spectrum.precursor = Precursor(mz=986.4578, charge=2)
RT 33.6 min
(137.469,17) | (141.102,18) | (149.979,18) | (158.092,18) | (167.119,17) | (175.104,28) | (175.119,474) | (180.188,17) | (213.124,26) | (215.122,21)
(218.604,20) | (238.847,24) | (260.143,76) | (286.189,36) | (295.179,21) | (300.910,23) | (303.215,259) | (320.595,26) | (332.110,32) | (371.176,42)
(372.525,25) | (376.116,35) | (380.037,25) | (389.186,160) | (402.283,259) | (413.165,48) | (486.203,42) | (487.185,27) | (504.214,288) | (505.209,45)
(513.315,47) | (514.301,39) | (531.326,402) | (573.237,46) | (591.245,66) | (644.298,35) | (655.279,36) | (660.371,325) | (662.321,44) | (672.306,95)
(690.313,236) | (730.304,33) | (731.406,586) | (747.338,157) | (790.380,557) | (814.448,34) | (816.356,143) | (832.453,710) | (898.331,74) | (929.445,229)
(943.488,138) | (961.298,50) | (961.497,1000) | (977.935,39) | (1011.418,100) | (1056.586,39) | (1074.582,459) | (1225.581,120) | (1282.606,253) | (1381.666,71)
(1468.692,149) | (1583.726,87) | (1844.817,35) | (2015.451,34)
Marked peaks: [(175.12, "y1 +R"), (303.22, "y2 +K"), (402.28, "y3 +V"), (531.33, "y4 +E"), (660.37, "y5 +E"), (731.41, "y6 +A"), (832.45, "y7 +T"), (961.50, "y8 +E"), (1074.58, "y9 +L"), (1225.58, "y10 +C[+47.9847]"), (1282.61, "y11 +G"), (1381.67, "y12 +V"), (1468.69, "y13 +S"), (1583.73, "y14 +D"), (260.14, "b2 +KM"), (389.19, "b3 +E"), (504.21, "b4 +D"), (591.25, "b5 +S"), (690.31, "b6 +V"), (747.34, "b7 +G"), (898.33, "b8 +C[+47.9847]"), (1011.42, "b9 +L"), (158.09, "y1-NH3"), (286.19, "y2-NH3"), (513.32, "y4-H2O"), (514.30, "y4-NH3"), (814.45, "y7-H2O"), (943.49, "y8-H2O"), (371.18, "b3-H2O"), (486.20, "b4-H2O"), (487.19, "b4-NH3"), (573.24, "b5-H2O"), (672.31, "b6-H2O"), (730.30, "b7-NH3"), (662.32, "a6"), (977.94, "precursor-NH3²⁺"), (332.11, "int EDS"), (376.12, "int MED")]
Best match: KMEDSVGC[+47.9847]LETAEEVKR
Confidence in the match: fairly confident
Modifications: trioxidation on C8
Chemical formula: C78H134N22O33S2
Calculated monoisotopic mass: 1970.8925 Da
Error: +4.3 ppm
Intensity explained: 82%
Bond coverage: 15 of 16
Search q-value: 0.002
Protein: Myosin-9 (MYH9, P35579)
Location: 1372-1388
Species: Homo sapiens
Order not shown by the fragments: K1-M2

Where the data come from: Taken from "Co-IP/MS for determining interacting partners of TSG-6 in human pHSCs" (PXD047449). Sample species: Homo sapiens. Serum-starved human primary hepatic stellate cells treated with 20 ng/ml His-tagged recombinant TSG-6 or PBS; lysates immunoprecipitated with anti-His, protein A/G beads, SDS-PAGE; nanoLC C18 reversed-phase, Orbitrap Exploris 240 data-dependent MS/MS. Experimental condition: material: primary hepatic stellate cells; treatment: vehicle (PBS); time: 1 h; extract: anti-His tag co-immunoprecipitation. Proteolysis: trypsin. Dissociation method: HCD.